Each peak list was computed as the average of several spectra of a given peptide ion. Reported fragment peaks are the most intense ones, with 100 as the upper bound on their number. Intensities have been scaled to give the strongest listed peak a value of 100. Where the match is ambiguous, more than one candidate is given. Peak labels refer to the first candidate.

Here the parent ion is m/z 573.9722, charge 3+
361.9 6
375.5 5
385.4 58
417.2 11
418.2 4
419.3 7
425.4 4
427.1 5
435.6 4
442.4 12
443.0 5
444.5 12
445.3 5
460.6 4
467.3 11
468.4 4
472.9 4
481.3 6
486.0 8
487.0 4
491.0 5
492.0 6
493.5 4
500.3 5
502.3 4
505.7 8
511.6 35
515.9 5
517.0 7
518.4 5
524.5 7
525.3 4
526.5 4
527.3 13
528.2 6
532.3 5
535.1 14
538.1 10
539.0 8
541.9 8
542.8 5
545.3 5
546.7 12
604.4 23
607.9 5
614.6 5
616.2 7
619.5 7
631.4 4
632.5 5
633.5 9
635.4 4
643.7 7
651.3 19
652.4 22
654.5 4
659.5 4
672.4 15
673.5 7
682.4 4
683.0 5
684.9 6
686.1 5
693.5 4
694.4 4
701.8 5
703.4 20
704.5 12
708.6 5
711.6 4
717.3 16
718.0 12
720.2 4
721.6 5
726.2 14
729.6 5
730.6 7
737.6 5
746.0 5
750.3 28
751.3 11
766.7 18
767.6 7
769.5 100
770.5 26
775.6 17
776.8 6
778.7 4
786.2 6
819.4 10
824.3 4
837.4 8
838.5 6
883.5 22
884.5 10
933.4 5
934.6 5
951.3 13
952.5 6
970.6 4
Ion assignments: 385.4 = y7++, 417.2 = b4+, 418.2 = b4+ isotope, 442.4 = y8++, 467.3 = b9-H2O++, 651.3 = b6+, 652.4 = y12++, 672.4 = y6+, 673.5 = y6+ isotope, 750.3 = b7+, 751.3 = b7+ isotope, 769.5 = y7+, 770.5 = y7+ isotope, 775.6 = y14++, 819.4 = b8-H2O+, 837.4 = b8+, 883.5 = y8+, 884.5 = y8+ isotope, 951.3 = b9+, 970.6 = y9+
Top hit: GLVM(ox)SM(ox)VSNPIDALLK
Certainty: 99%
Not ruled out: none
Modified residues: oxidation on M4 and oxidation on M6 | Formula: C74H130N18O24S2 | Monoisotopic mass: 1718.8947 Da | Intensity explained: 42% | Protein: Serine/threonine transporter SstT (sstT, P0AGE4) | Order not fixed by the main ion series: G1-L2, V3-M4, S5-M6, I11-K16

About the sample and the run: Biological source: Escherichia coli. Fragmentation used: CID. Fragments were measured at unit resolution, so match them within 0.5 m/z.